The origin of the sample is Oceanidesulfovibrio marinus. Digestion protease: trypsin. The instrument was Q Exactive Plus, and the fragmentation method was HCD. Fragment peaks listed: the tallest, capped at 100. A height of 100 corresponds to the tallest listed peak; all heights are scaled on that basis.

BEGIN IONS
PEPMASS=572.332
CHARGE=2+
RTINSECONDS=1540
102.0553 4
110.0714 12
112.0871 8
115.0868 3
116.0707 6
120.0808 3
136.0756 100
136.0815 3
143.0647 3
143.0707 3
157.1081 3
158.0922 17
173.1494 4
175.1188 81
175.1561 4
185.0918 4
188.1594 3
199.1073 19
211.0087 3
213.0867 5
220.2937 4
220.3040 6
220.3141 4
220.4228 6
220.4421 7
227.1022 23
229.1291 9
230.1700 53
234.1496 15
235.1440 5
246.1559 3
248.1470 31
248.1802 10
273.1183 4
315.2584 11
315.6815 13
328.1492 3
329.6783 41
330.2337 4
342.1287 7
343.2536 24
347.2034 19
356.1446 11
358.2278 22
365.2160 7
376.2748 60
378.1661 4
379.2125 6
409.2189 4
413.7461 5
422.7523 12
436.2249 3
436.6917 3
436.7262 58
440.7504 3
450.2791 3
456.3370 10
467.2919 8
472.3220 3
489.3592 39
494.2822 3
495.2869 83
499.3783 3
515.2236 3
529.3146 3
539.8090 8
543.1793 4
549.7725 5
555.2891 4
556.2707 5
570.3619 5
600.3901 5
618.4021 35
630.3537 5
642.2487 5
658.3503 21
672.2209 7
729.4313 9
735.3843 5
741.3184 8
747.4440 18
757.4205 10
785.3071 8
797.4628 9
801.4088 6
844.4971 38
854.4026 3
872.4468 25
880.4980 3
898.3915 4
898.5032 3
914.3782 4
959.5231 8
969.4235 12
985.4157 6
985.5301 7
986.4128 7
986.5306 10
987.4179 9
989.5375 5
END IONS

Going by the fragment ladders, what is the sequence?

A neutral mass of 1142.649 Da follows from the precursor at m/z 572.332 with charge 2+.

y series, read from the C-terminus, beginning at water plus a proton (19.018):
y1 175.1188: +156.1010 = R
y2 246.1559: +71.0371 = A
y3 347.2034: +101.0475 = T
y ion 801.4088: +454.2054 = a stretch that the mass alone does not identify
Between the last y ion and the whole peptide (MH+): 342.25 = L/I with the terminal +229.16

b ions in order from the N-terminus, measured from a proton (1.007):
b1 343.2536: +342.2463 = L/I with the terminal +229.16
b2 456.3370: +113.0834 = L/I
b ion 797.4628: +341.1258 = a stretch that the mass alone does not identify
b ion 898.5032: +101.0404 = T
End of the b ladder to MH+ - H2O: 227.14 = perhaps A + R, or L/I + N, or Q + V (order unknown)

Sequence with mass gaps: (+229.16)-LL[341.1258 Da]TAR. Each L may be isoleucine.

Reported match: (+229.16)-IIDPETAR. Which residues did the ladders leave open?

DPE accounts for the 341.1258 gap (calc. 341.122).
The peptide's calculated mass is 1142.650 Da.

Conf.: 0.98
Explained peaks:
102.0553  Imm-E
112.0871  Imm-R-NH3
157.1081  y1-H2O
158.0922  y1-NH3
175.1188  y1
229.1291  y2-NH3
230.1700  whole tag
246.1559  y2
315.2584  a1
343.2536  b1
347.2034  y3
456.3370  b2
555.2891  y5-H2O
556.2707  y5-NH3
797.4628  b5
801.4088  y7
880.4980  b6-H2O
898.5032  b6
Probable co-eluting peptide: (+229.16)-QHYVDPEELK(+229.16), charge 3, m/z 572.65; its peaks: y1 376.2748, y2 489.3592, b2 495.2869, y3 618.4021, b3 658.3503, y4 747.4440, b4 757.4205, y5 844.4971, b5 872.4468, y6 959.5231